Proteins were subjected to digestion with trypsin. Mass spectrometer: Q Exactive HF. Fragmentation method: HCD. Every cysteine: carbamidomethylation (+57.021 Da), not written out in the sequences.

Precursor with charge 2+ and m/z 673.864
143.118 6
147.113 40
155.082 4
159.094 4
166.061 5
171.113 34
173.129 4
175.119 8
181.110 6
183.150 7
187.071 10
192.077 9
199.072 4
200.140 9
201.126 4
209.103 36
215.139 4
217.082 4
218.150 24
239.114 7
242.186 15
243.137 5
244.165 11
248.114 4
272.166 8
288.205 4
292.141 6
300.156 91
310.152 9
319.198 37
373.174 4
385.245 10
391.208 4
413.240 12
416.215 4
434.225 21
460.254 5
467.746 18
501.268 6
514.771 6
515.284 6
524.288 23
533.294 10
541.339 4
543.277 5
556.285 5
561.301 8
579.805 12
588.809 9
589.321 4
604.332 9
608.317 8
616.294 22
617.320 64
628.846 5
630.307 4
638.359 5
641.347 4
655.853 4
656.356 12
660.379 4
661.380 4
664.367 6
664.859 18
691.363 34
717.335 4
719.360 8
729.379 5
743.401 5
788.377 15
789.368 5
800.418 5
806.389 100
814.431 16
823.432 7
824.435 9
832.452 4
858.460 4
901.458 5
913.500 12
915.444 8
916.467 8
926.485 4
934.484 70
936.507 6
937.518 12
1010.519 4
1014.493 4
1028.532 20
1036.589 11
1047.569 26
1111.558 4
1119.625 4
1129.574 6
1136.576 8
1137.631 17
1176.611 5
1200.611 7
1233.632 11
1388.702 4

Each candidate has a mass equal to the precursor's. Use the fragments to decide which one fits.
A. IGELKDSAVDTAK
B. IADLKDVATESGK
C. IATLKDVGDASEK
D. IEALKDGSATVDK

IGELKDSAVDTAK, labeled A. Count of matched b and y ions: 28 for A, 14 for B, 6 for C and 7 for D.

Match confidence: firm, 99%
Interpreted peaks: 147.113 y1; 218.150 y2; 319.198 y3; 434.225 y4; 533.294 y5; 604.332 y6; 691.363 y7; 806.389 y8; 934.484 y9; 467.746 y9 2+; 1047.569 y10; 524.288 y10 2+; 1176.611 y11; 588.809 y11 2+; 1233.632 y12; 617.320 y12 2+; 171.113 b2; 300.156 b3; 413.240 b4; 541.339 b5; 656.356 b6; 743.401 b7; 814.431 b8; 913.500 b9; 1028.532 b10; 514.771 b10 2+; 1129.574 b11; 1200.611 b12; 200.140 y2-H2O; 201.126 y2-NH3; 416.215 y4-H2O; 515.284 y5-H2O; 788.377 y8-H2O; 789.368 y8-NH3; 916.467 y9-H2O; 579.805 y11-H2O 2+; 608.317 y12-H2O 2+; 1010.519 b10-H2O; 1111.558 b11-H2O; 556.285 b11-H2O 2+; 143.118 a2; 385.245 a4; 664.859 p-H2O 2+; 187.071 int GE; 199.072 int DT-H2O; 217.082 int DT; 242.186 int LK; 373.174 int DSAV